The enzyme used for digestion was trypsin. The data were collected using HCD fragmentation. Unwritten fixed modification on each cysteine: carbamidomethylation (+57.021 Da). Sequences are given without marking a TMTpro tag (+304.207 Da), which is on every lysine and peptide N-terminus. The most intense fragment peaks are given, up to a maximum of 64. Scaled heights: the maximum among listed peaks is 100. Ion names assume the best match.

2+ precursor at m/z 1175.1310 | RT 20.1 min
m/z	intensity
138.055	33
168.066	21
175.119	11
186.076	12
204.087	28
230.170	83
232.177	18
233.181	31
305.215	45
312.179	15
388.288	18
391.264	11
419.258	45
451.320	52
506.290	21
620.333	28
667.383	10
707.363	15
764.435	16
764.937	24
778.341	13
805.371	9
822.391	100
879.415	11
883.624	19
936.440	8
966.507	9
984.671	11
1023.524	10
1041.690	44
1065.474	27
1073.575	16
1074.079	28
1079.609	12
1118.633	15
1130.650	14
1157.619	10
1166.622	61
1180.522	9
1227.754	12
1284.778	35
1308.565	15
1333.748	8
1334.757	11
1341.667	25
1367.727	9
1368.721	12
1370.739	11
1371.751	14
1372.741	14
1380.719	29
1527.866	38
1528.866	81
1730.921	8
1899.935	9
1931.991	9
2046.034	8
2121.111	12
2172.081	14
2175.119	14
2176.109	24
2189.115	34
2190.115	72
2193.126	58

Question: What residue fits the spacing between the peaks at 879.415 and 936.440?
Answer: Taking the difference yields 57.025, in agreement with glycine (G), residue mass 57.021.

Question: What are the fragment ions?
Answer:
ion	m/z
y1	451.320
y2	883.624
y3	984.671
y4	1041.690
y6	1227.754
y7	1284.778
y10	1527.866
y10^2+	764.435
b1	419.258
b2	506.290
b3	620.333
b4	707.363
b5	822.391
b6	879.415
b7	936.440
b8	1065.474
b11	1308.565
b5-NH3	805.371
a1	391.264
parent-NH3^2+	1166.622
whole tag	305.215
y10^2+ M+1	764.937

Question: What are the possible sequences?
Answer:
1. NSNSDGGEGGEGTKK 99%

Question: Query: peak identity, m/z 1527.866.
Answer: m/z 1527.866 is y10: the last 10 residues (GGEGGEGTKK), charge 1+.

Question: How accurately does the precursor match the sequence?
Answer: The error is +3.6 ppm relative to the theoretical m/z of 1175.1268.

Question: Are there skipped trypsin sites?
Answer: 1 left uncut: after K14.